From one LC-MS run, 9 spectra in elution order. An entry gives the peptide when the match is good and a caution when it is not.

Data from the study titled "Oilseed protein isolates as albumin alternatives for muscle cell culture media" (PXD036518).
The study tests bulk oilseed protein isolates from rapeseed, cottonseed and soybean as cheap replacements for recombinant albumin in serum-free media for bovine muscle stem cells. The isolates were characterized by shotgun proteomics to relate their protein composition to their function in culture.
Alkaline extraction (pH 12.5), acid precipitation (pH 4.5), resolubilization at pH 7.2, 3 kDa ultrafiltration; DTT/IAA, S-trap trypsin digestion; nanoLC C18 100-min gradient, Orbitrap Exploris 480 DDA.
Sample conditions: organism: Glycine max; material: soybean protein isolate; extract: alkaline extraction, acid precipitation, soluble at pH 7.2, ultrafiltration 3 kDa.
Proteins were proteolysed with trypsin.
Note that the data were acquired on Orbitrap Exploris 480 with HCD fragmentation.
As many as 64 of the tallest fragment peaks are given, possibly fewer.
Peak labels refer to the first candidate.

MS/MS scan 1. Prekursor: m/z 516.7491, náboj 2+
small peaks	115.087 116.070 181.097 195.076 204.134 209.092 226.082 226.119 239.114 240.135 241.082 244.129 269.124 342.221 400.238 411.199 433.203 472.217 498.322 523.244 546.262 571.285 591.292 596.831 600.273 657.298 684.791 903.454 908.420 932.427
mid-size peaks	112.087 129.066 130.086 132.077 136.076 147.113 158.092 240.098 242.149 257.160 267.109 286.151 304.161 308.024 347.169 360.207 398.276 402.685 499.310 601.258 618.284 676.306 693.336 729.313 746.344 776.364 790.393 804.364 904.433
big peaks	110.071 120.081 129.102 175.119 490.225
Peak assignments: 129.102 -> y1-H2O, 130.086 -> y1-NH3, 147.113 -> y1, 204.134 -> y2, 226.082 -> b2-NH3, 790.393 -> y7
Peptide call: NQSEQLEGK (toss-up, 60%); other (toss-up, 40%)

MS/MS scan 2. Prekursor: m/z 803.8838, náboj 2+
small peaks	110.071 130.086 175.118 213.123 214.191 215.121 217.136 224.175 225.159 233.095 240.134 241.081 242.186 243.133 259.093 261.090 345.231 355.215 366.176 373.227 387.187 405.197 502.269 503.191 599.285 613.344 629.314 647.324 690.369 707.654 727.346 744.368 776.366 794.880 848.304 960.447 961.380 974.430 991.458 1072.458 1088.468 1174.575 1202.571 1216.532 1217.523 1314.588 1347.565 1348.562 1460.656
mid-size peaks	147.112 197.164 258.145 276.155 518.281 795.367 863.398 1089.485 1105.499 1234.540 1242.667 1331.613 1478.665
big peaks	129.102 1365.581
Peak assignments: 129.102 -> y1-H2O, 130.086 -> y1-NH3, 147.112 -> y1, 214.191 -> a2, 224.175 -> b2-H2O, 225.159 -> b2-NH3, 233.095 -> ME-CO internal, 241.081 -> EE-H2O internal, 242.186 -> b2, 243.133 -> EL internal, 258.145 -> y2-H2O, 259.093 -> EE internal, 261.090 -> ME internal, 276.155 -> y2, 345.231 -> a3, 355.215 -> b3-H2O, 373.227 -> b3, 387.187 -> y3-H2O, 405.197 -> y3, 502.269 -> b4, 503.191 -> MENQ internal, 518.281 -> y4, 599.285 -> b5-NH3, 629.314 -> y5-H2O, 647.324 -> y5, 727.346 -> b6-NH3, 744.368 -> b6, 776.366 -> y6, 794.880 -> precursor-H2O++, 795.367 -> precursor-NH3++, 863.398 -> y7, 960.447 -> b8, 974.430 -> y8-NH3, 991.458 -> y8, 1072.458 -> b9-NH3, 1088.468 -> y9-NH3, 1089.485 -> b9, 1105.499 -> y9, 1174.575 -> a10, 1202.571 -> b10, 1216.532 -> y10-H2O, 1217.523 -> y10-NH3, 1234.540 -> y10, 1314.588 -> b11-NH3, 1331.613 -> b11, 1347.565 -> y11-H2O, 1348.562 -> y11-NH3, 1365.581 -> y11, 1460.656 -> b12, 1478.665 -> y12
Peptide call: KIMENQSEELEEK (near certain, 99%)

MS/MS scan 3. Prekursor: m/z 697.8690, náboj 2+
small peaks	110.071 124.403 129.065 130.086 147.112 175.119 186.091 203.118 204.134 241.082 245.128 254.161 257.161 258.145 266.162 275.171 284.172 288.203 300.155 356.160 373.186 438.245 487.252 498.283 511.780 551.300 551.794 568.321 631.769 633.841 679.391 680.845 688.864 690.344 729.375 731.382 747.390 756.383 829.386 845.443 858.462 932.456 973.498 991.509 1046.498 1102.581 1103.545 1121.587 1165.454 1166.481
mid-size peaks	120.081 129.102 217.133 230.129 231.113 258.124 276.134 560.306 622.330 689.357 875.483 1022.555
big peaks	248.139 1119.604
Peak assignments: 110.071 -> immonium H, 120.081 -> immonium F, 129.102 -> y1-H2O, 130.086 -> y1-NH3, 147.112 -> y1, 217.133 -> FP-CO internal, 245.128 -> FP internal, 248.139 -> a2, 254.161 -> PR internal, 257.161 -> y2-H2O, 258.124 -> b2-H2O, 258.145 -> y2-NH3, 275.171 -> y2, 276.134 -> b2, 356.160 -> b3-NH3, 373.186 -> b3, 438.245 -> y7++, 498.283 -> PFPR internal, 511.780 -> y8++, 560.306 -> y9++, 622.330 -> y5, 633.841 -> y10++, 688.864 -> precursor-H2O++, 689.357 -> precursor-NH3++, 729.375 -> PRPP[Oxidation]HQ internal, 756.383 -> b6-NH3, 858.462 -> y7-NH3, 875.483 -> y7, 1022.555 -> y8, 1102.581 -> y9-NH3, 1103.545 -> b9-NH3, 1119.604 -> y9
Peptide call: QFPFPRPP[Oxidation]HQK (long shot, 25%); QFPFPRP[Oxidation]PHQK (long shot, 25%); QFPFPRPPH[Oxidation]QK (long shot, 20%); other (long shot, 30%)
The site of the modification is ambiguous.

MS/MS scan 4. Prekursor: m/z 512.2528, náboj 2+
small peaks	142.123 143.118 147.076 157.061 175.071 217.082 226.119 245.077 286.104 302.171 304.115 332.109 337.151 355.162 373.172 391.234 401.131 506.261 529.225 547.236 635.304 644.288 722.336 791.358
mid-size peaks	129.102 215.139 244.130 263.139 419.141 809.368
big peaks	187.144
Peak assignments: 147.076 -> SS-CO internal, 157.061 -> SS-H2O internal, 175.071 -> SS internal, 187.144 -> a2, 215.139 -> b2, 217.082 -> SE internal, 244.130 -> DK internal, 245.077 -> ED internal, 263.139 -> y2, 286.104 -> SSE-H2O internal, 302.171 -> b3, 304.115 -> SSE internal, 332.109 -> SED internal, 355.162 -> EDK-H2O internal, 373.172 -> EDK internal, 391.234 -> y3, 419.141 -> SSED internal, 506.261 -> y4, 635.304 -> y5, 722.336 -> y6, 791.358 -> y7-H2O, 809.368 -> y7
Peptide call: TISSEDKPF (near certain, 99%)

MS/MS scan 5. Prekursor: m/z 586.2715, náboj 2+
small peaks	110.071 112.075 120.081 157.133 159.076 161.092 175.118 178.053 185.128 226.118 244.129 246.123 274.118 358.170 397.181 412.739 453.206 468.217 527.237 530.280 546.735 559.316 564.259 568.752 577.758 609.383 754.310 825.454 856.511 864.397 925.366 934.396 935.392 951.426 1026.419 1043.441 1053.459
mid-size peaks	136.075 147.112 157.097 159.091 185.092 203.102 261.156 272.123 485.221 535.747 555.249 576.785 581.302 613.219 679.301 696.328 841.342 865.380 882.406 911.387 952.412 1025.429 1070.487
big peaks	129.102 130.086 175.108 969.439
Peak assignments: 129.102 -> y1-H2O, 130.086 -> y1-NH3, 147.112 -> y1, 157.133 -> LA-CO internal, 159.091 -> immonium W, 175.108 -> a2, 185.092 -> b2-H2O, 185.128 -> LA internal, 203.102 -> b2, 244.129 -> y2-NH3, 246.123 -> SW-CO internal, 261.156 -> y2, 272.123 -> b3-H2O, 274.118 -> SW internal, 358.170 -> y3-NH3, 485.221 -> y8++, 527.237 -> y9-NH3++, 535.747 -> y9++, 559.316 -> y5, 577.758 -> precursor-NH3++, 613.219 -> b5, 679.301 -> y6-NH3, 696.328 -> y6, 864.397 -> y7-H2O, 865.380 -> y7-NH3, 882.406 -> y7, 911.387 -> b8, 951.426 -> y8-H2O, 952.412 -> y8-NH3, 969.439 -> y8, 1025.429 -> b9, 1053.459 -> y9-NH3, 1070.487 -> y9
Peptide call: TTSWDLANNK with a sodium ion in place of a proton (+21.982 Da); the site is not settled (very likely, 90%)

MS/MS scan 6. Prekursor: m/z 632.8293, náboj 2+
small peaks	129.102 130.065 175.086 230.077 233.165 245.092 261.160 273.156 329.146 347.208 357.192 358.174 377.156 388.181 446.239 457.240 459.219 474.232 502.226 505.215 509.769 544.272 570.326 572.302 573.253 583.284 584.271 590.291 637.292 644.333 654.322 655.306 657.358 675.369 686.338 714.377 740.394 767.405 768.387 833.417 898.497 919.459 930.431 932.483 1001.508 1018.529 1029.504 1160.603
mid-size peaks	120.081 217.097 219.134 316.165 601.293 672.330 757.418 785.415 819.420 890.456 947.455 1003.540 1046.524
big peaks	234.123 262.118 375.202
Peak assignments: 120.081 -> immonium F, 219.134 -> y2, 230.077 -> DN internal, 233.165 -> FL-CO internal, 234.123 -> a2, 245.092 -> b2-NH3, 261.160 -> FL internal, 262.118 -> b2, 273.156 -> GSK internal, 329.146 -> DNV internal, 347.208 -> a3, 357.192 -> b3-H2O, 358.174 -> b3-NH3, 375.202 -> b3, 388.181 -> GSKD internal, 446.239 -> b4, 457.240 -> KDNV internal, 474.232 -> b9++, 590.291 -> b6, 657.358 -> y6-H2O, 675.369 -> y6, 819.420 -> y8, 833.417 -> b8, 890.456 -> y9, 919.459 -> a9, 930.431 -> b9-NH3, 947.455 -> b9, 1003.540 -> y10, 1018.529 -> a10, 1029.504 -> b10-NH3, 1046.524 -> b10
Peptide call: NFLAGSKDNVIS (near certain, 99%)

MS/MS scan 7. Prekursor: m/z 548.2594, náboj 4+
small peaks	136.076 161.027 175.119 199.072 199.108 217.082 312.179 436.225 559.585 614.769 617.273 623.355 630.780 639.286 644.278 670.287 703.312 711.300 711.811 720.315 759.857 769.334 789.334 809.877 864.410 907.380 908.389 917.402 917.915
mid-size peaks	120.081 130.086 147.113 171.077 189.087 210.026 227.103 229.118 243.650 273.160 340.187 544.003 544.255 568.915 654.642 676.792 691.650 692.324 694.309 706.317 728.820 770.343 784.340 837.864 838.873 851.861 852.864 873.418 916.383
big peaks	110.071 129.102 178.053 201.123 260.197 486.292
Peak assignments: none
Peptide call: no reliable match

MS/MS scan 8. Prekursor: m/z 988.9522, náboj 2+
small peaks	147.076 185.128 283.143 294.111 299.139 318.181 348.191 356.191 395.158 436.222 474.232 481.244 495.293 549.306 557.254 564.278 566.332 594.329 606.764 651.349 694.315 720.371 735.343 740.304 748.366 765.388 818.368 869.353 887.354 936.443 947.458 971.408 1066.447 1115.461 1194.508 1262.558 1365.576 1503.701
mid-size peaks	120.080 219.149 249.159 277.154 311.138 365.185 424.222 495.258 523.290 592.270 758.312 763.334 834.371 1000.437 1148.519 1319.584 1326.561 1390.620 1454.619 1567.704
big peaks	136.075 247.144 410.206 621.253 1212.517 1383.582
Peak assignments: 120.080 -> immonium F, 136.075 -> immonium Y, 147.076 -> y1, 185.128 -> LA internal, 219.149 -> a2, 247.144 -> b2, 249.159 -> YL-CO internal, 277.154 -> YL internal, 283.143 -> FY-CO internal, 294.111 -> y2, 311.138 -> FY internal, 348.191 -> YLA internal, 356.191 -> LAGN internal, 395.158 -> y3, 410.206 -> b3, 424.222 -> FYL internal, 495.258 -> FYLA internal, 495.293 -> a4, 523.290 -> b4, 557.254 -> y5-CH4SO, 566.332 -> a5, 592.270 -> PDIEH internal, 594.329 -> b5, 606.764 -> y10++, 621.253 -> y5, 651.349 -> b6, 694.315 -> y6-CH4SO, 740.304 -> y6-H2O, 748.366 -> b7-NH3, 758.312 -> y6, 765.388 -> b7, 887.354 -> y7, 936.443 -> y8-CH4SO, 1000.437 -> y8, 1115.461 -> y9, 1148.519 -> y10-CH4SO, 1194.508 -> y10-H2O, 1212.517 -> y10, 1262.558 -> y11-CH4SO, 1319.584 -> y12-CH4SO, 1326.561 -> y11, 1365.576 -> y12-H2O, 1383.582 -> y12, 1390.620 -> y13-CH4SO, 1454.619 -> y13, 1503.701 -> y14-CH4SO, 1567.704 -> y14
Peptide call: VFYLAGNPDIEHPETM[Oxidation]Q (near certain, 99%)

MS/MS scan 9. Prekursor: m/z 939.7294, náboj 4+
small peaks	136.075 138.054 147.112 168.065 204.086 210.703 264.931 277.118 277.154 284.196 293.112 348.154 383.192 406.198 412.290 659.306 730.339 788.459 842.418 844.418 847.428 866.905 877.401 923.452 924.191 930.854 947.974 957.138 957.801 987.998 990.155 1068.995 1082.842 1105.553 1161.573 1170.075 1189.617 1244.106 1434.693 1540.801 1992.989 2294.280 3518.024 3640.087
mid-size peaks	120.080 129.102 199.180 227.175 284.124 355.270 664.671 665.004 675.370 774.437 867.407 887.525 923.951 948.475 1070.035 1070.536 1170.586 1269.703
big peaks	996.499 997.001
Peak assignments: 120.080 -> immonium F, 129.102 -> y1-H2O, 136.075 -> immonium Y, 147.112 -> y1, 199.180 -> a2, 227.175 -> b2, 277.118 -> FE internal, 277.154 -> YI internal, 284.124 -> PAD internal, 284.196 -> b3, 293.112 -> EY internal, 348.154 -> FEA internal, 383.192 -> VPAD internal, 406.198 -> EYI internal, 659.306 -> PADVFE internal, 665.004 -> y16+++, 675.370 -> b6, 788.459 -> b7, 847.428 -> y7, 887.525 -> b8, 948.475 -> y15++, 957.138 -> y24+++, 987.998 -> y16-H2O++, 990.155 -> y25+++, 997.001 -> y16++, 1070.536 -> y17++, 1161.573 -> y19-H2O++, 1170.586 -> y9, 1244.106 -> y20++, 1269.703 -> b12, 1540.801 -> y12, 1992.989 -> y16
Peptide call: LLGVEYIVPADVFEAFPPEEQ[Deamidated]KLWHSHAYEIK (likely, 80%); other (long shot, 20%)